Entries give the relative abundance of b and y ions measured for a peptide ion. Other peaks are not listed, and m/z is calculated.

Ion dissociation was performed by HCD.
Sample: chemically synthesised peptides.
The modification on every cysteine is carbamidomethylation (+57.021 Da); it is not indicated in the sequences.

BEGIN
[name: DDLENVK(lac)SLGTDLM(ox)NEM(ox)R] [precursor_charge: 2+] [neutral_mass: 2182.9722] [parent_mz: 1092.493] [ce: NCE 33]
175.119;62.8 (y1)
344.145;44.7 (b3)
473.188;89.7 (b4)
587.231;33.2 (b5)
686.299;90.8 (b6)
1098.455;100.0 (y9)
1498.688;36.3 (y12)
END

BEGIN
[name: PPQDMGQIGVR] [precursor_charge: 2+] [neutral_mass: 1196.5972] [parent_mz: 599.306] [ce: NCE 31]
175.119;41.6 (y1)
195.113;10.0 (b2)
274.187;6.4 (y2)
323.171;7.3 (b3)
331.209;16.3 (y3)
438.198;10.3 (b4)
444.293;6.1 (y4)
502.253;8.2 (y9^2+)
550.779;100.0 (y10^2+)
569.239;9.0 (b5)
572.352;4.4 (y5)
629.373;19.3 (y6)
754.319;5.7 (b7)
760.413;21.3 (y7)
875.440;45.1 (y8)
924.424;3.6 (b9)
1003.499;22.6 (y9)
1023.493;0.7 (b10)
1100.552;38.5 (y10)
END

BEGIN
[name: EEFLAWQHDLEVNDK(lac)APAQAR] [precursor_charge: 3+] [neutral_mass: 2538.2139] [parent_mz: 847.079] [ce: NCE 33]
175.119;15.8 (y1)
246.156;6.1 (y2)
259.092;21.5 (b2)
271.656;11.9 (y5^2+)
374.215;2.9 (y3)
406.161;10.9 (b3)
445.252;7.1 (y4)
519.245;1.5 (b4)
542.305;100.0 (y5)
590.282;3.1 (b5)
613.342;52.1 (y6)
813.458;27.0 (y7)
818.408;6.8 (y14^2+)
882.437;5.2 (y15^2+)
928.485;21.6 (y8)
975.477;1.9 (y16^2+)
1010.995;5.0 (y17^2+)
1041.479;2.0 (b8)
1042.528;26.5 (y9)
1067.537;2.9 (y18^2+)
1141.072;1.9 (y19^2+)
1141.596;10.9 (y10)
1156.506;4.8 (b9)
1269.590;6.9 (b10)
1270.639;8.0 (y11)
1383.723;2.9 (y12)
1398.632;13.1 (b11)
1497.701;3.9 (b12)
1498.750;6.3 (y13)
1635.808;2.1 (y14)
1726.771;4.4 (b14)
END

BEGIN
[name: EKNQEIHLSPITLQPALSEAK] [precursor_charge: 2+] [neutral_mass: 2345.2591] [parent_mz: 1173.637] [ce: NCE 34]
147.113;11.3 (y1)
218.150;21.0 (y2)
258.145;4.8 (b2)
347.193;13.3 (y3)
816.441;52.8 (b14^2+)
1057.589;6.2 (y10)
1079.548;26.1 (b9)
1289.685;100.0 (b11)
1390.733;38.8 (b12)
1503.817;26.7 (b13)
END

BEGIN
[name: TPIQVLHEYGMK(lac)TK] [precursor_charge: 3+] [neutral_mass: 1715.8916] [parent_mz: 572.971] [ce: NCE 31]
147.113;28.7 (y1)
199.108;27.0 (b2)
248.160;19.6 (y2)
312.192;14.7 (b3)
395.235;34.6 (b7^2+)
400.205;12.4 (y6^2+)
440.250;8.5 (b4)
448.277;16.6 (y3)
533.255;40.9 (y8^2+)
541.287;0.9 (b9^2+)
579.317;8.1 (y4)
589.797;21.5 (y9^2+)
635.318;3.4 (b11^2+)
636.339;32.9 (y5)
639.332;14.4 (y10^2+)
652.403;4.2 (b6)
703.361;100.0 (y11^2+)
759.903;30.0 (y12^2+)
789.462;6.2 (b7)
799.402;38.6 (y6)
808.429;15.3 (y13^2+)
928.444;30.7 (y7)
1065.503;26.9 (y8)
1178.587;5.9 (y9)
END

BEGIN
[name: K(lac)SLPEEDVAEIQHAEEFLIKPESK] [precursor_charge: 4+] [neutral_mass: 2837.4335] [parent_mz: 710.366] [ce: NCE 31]
147.113;15.7 (y1)
201.123;8.9 (b3^2+)
234.145;38.6 (y2)
272.173;10.6 (y7^3+)
288.155;60.4 (b2)
294.671;1.0 (y5^2+)
314.171;4.5 (b5^2+)
351.213;5.0 (y6^2+)
378.692;4.1 (b6^2+)
401.239;76.4 (b3)
407.755;4.4 (y7^2+)
436.206;0.8 (b7^2+)
460.240;76.2 (y4)
476.589;2.4 (y12^3+)
481.289;3.7 (y8^2+)
485.740;3.9 (b8^2+)
498.292;3.1 (b4)
519.275;5.6 (y13^3+)
521.259;5.9 (b9^2+)
545.811;4.7 (y9^2+)
556.970;4.4 (y14^3+)
588.335;55.7 (y5)
610.332;2.2 (y10^2+)
623.663;3.2 (y16^3+)
627.335;12.8 (b5)
642.322;0.6 (b11^2+)
645.851;0.8 (y11^2+)
656.686;6.7 (y17^3+)
695.028;1.8 (y18^3+)
701.419;28.1 (y6)
706.351;2.1 (b12^2+)
714.380;19.0 (y12^2+)
738.043;7.1 (y19^3+)
778.409;9.1 (y13^2+)
781.057;1.5 (y20^3+)
810.399;0.6 (b14^2+)
813.408;100.0 (y21^3+)
814.503;8.1 (y7)
834.951;13.5 (y14^2+)
851.102;26.8 (y22^3+)
869.106;2.2 (b22^3+)
871.404;29.5 (b7)
899.473;23.2 (y15^2+)
934.991;33.8 (y16^2+)
939.442;3.5 (b16^2+)
961.572;8.2 (y8)
970.473;5.7 (b8)
984.525;8.1 (y17^2+)
1012.976;0.8 (b17^2+)
1042.039;7.6 (y18^2+)
1090.614;5.3 (y9)
1106.560;30.9 (y19^2+)
1171.082;17.5 (y20^2+)
1219.608;1.6 (y21^2+)
1219.657;9.6 (y10)
1290.694;9.0 (y11)
1427.753;6.6 (y12)
1668.896;0.5 (y14)
END

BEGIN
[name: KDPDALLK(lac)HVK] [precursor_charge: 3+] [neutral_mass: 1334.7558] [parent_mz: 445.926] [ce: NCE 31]
147.113;83.8 (y1)
192.124;6.9 (y3^2+)
228.608;0.5 (b4^2+)
244.129;25.1 (b2)
246.181;29.7 (y2)
264.127;4.3 (b5^2+)
292.182;14.2 (y4^2+)
341.182;6.6 (b3)
348.724;21.0 (y5^2+)
383.240;42.0 (y3)
405.266;11.3 (y6^2+)
440.784;11.9 (y7^2+)
456.209;15.8 (b4)
498.298;3.8 (y8^2+)
527.246;73.3 (b5)
545.798;7.3 (b9^2+)
546.824;50.7 (y9^2+)
583.356;79.2 (y4)
595.332;15.1 (b10^2+)
604.338;29.8 (y10^2+)
640.330;28.8 (b6)
696.440;100.0 (y5)
753.414;7.0 (b7)
809.524;19.6 (y6)
880.561;13.4 (y7)
953.530;8.8 (b8)
995.588;19.4 (y8)
END

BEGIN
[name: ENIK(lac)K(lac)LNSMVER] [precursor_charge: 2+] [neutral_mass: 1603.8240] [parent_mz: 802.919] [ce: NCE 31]
175.119;60.3 (y1)
244.093;71.7 (b2)
304.162;25.5 (y2)
403.230;17.6 (y3)
534.270;13.7 (y4)
536.288;3.4 (b8^2+)
557.293;16.8 (b4)
621.302;55.5 (y5)
624.834;11.7 (y9^2+)
681.376;6.2 (y10^2+)
715.863;2.9 (b11^2+)
735.345;90.9 (y6)
757.409;9.4 (b5)
848.429;99.6 (y7)
1048.546;100.0 (y8)
1071.568;0.7 (b8)
1248.662;52.1 (y9)
1361.746;9.8 (y10)
END

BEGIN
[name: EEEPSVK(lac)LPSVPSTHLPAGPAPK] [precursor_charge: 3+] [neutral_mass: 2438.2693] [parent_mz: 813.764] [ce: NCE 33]
147.113;15.6 (y1)
235.142;3.4 (y5^2+)
244.166;29.3 (y2)
259.092;22.2 (b2)
315.203;2.3 (y3)
388.135;6.4 (b3)
412.255;6.3 (y4)
469.277;9.4 (y5)
538.298;4.7 (y11^2+)
540.314;33.7 (y6)
586.825;58.0 (y12^2+)
636.359;4.9 (y13^2+)
637.367;81.5 (y7)
671.288;3.6 (b6)
728.401;78.6 (y15^2+)
750.451;13.0 (y8)
784.943;13.4 (y16^2+)
871.404;5.2 (b7)
885.001;11.3 (y17^2+)
887.510;11.9 (y9)
984.488;3.7 (b8)
988.557;5.0 (y10)
1026.578;6.9 (y20^2+)
1075.589;9.6 (y11)
1172.642;100.0 (y12)
1358.743;6.3 (y14)
1455.795;50.7 (y15)
END

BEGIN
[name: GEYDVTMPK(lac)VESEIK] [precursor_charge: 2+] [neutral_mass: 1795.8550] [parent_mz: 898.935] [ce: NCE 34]
147.113;18.7 (y1)
187.071;31.4 (b2)
260.197;8.4 (y2)
350.135;9.9 (b3)
465.162;16.5 (b4)
476.271;17.4 (y4)
605.314;17.9 (y5)
617.323;6.8 (y10^2+)
665.278;5.4 (b6)
704.383;16.6 (y6)
1001.551;100.0 (y8)
1093.487;8.6 (b9)
1132.592;22.5 (y9)
1233.640;49.8 (y10)
1332.708;10.8 (y11)
1447.735;10.6 (y12)
END

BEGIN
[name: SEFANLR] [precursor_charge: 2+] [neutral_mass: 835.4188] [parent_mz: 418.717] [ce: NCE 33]
175.119;25.4 (y1)
217.082;28.5 (b2)
288.203;5.8 (y2)
310.679;1.0 (y5^2+)
364.150;1.0 (b3)
402.246;17.6 (y3)
473.283;49.0 (y4)
620.352;100.0 (y5)
749.394;3.7 (y6)
END

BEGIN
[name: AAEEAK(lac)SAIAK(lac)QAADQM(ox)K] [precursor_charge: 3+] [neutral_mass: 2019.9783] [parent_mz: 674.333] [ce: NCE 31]
143.081;24.6 (b2)
147.113;100.0 (y1)
272.124;16.9 (b3)
294.148;8.3 (y2)
340.158;15.2 (y6^2+)
401.167;9.2 (b4)
415.698;7.2 (b8^2+)
422.207;8.6 (y3)
472.204;21.1 (b5)
472.240;9.4 (b9^2+)
537.234;8.9 (y4)
608.271;64.1 (y5)
672.320;11.1 (b6)
679.308;40.3 (y6)
707.365;3.8 (b13^2+)
759.352;4.1 (b7)
807.367;61.9 (y7)
830.389;11.7 (b8)
943.473;30.6 (b9)
1014.510;16.1 (b10)
1078.520;7.7 (y9)
1191.604;2.0 (y10)
1262.641;8.7 (y11)
1349.673;1.4 (y12)
END

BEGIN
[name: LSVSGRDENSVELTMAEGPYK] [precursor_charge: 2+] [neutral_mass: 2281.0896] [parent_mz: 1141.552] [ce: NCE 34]
147.113;100.0 (y1)
201.123;46.1 (b2)
300.192;24.3 (b3)
444.245;43.9 (b5)
896.418;70.1 (y8)
938.441;29.3 (b18^2+)
1009.502;25.6 (y9)
1138.545;30.2 (y10)
1838.859;26.3 (y16)
END

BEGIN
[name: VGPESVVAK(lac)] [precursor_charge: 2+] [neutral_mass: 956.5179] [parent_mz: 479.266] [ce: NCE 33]
157.097;21.1 (b2)
219.134;5.8 (y1)
254.150;2.1 (b3)
290.171;2.6 (y2)
389.239;31.5 (y3)
401.221;100.0 (y7^2+)
488.308;9.5 (y4)
704.383;70.1 (y6)
801.435;94.6 (y7)
END